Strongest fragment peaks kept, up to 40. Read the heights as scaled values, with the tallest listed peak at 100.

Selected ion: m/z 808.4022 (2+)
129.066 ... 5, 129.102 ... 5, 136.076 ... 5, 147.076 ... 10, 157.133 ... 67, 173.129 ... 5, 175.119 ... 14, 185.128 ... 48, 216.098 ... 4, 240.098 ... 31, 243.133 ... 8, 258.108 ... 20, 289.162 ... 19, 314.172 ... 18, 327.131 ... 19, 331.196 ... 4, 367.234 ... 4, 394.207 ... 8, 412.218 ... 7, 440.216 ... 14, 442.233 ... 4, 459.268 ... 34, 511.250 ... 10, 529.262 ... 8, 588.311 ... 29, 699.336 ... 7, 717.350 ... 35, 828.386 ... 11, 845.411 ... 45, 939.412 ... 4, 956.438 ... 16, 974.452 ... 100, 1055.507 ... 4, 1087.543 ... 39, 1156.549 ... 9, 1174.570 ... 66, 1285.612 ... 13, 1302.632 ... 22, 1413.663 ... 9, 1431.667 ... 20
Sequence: AIEQSIEQEEGLNR [0.99]
Modified residues: none
Calculated mass: 1614.7849 Da
Share of listed intensity explained: 88%
Bond coverage: 11 of 13
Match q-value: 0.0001
Protein's organism: Mus musculus
Labelled peaks: 974.452 (y8), 157.133 (a2), 1174.570 (y10), 185.128 (b2), 845.411 (y7), 1087.543 (y9), 717.350 (y6), 459.268 (y4), 240.098 (internal EQ-H2O), 588.311 (y5), 1302.632 (y11), 258.108 (internal EQ), 1431.667 (y12), 289.162 (y2), 314.172 (b3), 956.438 (y8-H2O), 175.119 (y1), 1285.612 (y11-NH3), 828.386 (y7-NH3), 511.250 (b5-H2O), 1413.663 (y12-H2O), 1156.549 (y10-H2O), 243.133 (internal IE), 529.262 (b5), 699.336 (y6-H2O), 216.098 (internal QS), 442.233 (b4)

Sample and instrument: Origin (species): Mus musculus. The peptides result from digestion with trypsin. MS used: Q Exactive Plus.